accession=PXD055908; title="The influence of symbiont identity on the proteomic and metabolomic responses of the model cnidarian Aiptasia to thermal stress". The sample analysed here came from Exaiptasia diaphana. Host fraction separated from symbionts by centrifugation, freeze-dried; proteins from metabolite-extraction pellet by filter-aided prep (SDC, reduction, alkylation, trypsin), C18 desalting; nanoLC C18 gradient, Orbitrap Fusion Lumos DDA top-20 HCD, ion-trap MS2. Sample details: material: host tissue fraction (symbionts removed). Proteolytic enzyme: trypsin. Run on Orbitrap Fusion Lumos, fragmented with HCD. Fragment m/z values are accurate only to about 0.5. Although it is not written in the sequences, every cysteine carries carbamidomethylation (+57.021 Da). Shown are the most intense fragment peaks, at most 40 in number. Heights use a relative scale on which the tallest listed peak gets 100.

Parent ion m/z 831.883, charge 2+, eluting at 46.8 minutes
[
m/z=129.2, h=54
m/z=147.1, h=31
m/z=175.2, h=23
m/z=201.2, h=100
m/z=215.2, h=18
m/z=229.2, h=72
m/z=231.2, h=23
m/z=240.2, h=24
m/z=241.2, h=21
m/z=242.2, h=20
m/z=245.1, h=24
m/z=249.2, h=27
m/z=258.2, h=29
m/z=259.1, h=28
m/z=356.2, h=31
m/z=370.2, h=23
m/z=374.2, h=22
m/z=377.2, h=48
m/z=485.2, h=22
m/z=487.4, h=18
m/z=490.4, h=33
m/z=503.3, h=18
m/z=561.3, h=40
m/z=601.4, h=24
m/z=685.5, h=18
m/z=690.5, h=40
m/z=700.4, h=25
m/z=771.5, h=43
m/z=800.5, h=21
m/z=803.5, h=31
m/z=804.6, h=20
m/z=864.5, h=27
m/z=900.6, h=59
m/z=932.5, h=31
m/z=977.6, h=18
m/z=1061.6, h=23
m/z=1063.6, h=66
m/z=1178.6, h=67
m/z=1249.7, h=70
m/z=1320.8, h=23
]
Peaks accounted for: y1-H2O (129.2), y1 (147.1), a2 (201.2), b2 (229.2), y2-H2O (258.2), y3 (377.2), y4 (490.4), y5 (561.3), y6 (690.5), y7 (803.5), y7 M+1 (804.6), y8 (932.5), y9 (1061.6)
Candidate: VEEDEEEIEALTEK
Probability: 99%
Molecular formula: C69H111N15O32; Calculated mass: 1661.7520 Da; Bond coverage: 9 of 13; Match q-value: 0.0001; Neutral mass: 1661.751 Da; Stretches of unproven order: V1-E2, E3-E5, T12-E13